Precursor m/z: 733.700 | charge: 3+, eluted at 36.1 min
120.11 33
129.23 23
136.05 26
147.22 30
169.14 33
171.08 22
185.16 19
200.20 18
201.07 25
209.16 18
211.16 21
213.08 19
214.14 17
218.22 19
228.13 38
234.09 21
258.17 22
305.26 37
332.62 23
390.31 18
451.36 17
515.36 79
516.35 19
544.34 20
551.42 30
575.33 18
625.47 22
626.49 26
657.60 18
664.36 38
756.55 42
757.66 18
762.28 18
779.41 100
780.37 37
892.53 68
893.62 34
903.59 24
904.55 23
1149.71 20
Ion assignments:
147.22  y1
218.22  y2
305.26  y3
515.36  y5
258.17  y5 2+
756.55  y7
903.59  y8
209.16  b2
551.42  b5
664.36  b6
332.62  b6 2+
779.41  b7
390.31  b7 2+
892.53  b8
1149.71  b10
575.33  b10 2+
129.23  y1-H2O
200.20  y2-H2O
625.47  y6-H2O
626.49  y6-NH3
120.11  imm F
516.35  y5 13C
757.66  y7 13C
780.37  b7 13C
893.62  b8 13C
Possible identities: {"HANNNIDIQEFM(ox)IQPISAK": 0.99}
PTMs: oxidation on M12 | Theoretical neutral mass: 2198.0790 Da | Bond coverage: 12 of 18 | Measured neutral mass: 2198.078 Da | Order taken from the database: H1-A2, Q9-E10, I13-Q14, P15-I16

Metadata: The origin of the sample is Buchnera aphidicola str. APS (Acyrthosiphon pisum). Tests a procedure to isolate flagellum basal body complexes from the membrane of the aphid endosymbiont Buchnera aphidicola. Samples were taken at five successive purification steps (lysate, pH 10, first spin, third spin, final pellet) and analysed by proteomics to follow the enrichment of flagellum-related proteins. Sample conditions: strain: APS (symbiont of Acyrthosiphon pisum); material: Buchnera cells isolated from pea aphids; host: Acyrthosiphon pisum line LSR1, 4th instar. Protease used: trypsin. Which instrument? Orbitrap Fusion. Fragment tolerance: 0.5 m/z.